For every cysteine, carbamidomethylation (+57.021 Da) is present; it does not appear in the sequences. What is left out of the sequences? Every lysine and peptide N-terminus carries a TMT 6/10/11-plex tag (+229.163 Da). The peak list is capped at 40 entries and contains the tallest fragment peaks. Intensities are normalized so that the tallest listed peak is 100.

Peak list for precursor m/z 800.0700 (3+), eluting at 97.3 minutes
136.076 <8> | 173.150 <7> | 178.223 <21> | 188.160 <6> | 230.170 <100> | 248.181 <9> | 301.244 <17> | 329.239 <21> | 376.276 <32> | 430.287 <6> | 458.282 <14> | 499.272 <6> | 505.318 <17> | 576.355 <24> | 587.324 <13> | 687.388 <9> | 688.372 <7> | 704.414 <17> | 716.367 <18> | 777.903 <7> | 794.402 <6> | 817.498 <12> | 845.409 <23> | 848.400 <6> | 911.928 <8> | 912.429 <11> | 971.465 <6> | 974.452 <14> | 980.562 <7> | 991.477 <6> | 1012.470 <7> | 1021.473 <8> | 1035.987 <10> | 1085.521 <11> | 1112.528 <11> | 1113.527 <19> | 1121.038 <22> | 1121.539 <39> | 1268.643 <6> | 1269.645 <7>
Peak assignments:
* 230.170 = tag ion
* 376.276 = y1
* 576.355 = y3
* 845.409 = b5
* 329.239 = b1
* 1113.527 = b7-17
* 716.367 = b4
* 704.414 = y4
* 301.244 = a1
* 505.318 = y2
* 458.282 = b2
* 974.452 = b6
* 587.324 = b3
* 817.498 = y5
* 912.429 = b12^2+i
* 687.388 = y4-17
* 911.928 = b12^2
* 136.076 = imm Y
* 1269.645 = y8+i
* 688.372 = a4
* 980.562 = y6
* 430.287 = a2
* 794.402 = parent-17^3
* 1268.643 = y8
Top hit: VEEEEERCQYLQAEK
Posterior probability: 0.99
Mods: only the fixed ones | Molecular formula: C96[13C]8H166N24[15N]2O36S | Mass error: -0.3 ppm | Explained intensity: 70% | Bonds covered: 13 of 14 | Neutral mass: 2397.188 Da

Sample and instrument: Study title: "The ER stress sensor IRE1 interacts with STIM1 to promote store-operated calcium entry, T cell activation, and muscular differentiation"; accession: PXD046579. Derived from Mus musculus. Recorded for this sample: strain: mouse embryonic fibroblasts; material: cells; medium: 25 mM glucose medium; extract: Fe-NTA phosphopeptide enrichment; mixed genotypes: IRE1 knockout and IRE1 knockout with IRE1-HA re-expression. The peptides result from digestion with trypsin. Fragmentation: HCD; instrument: Orbitrap Fusion Lumos.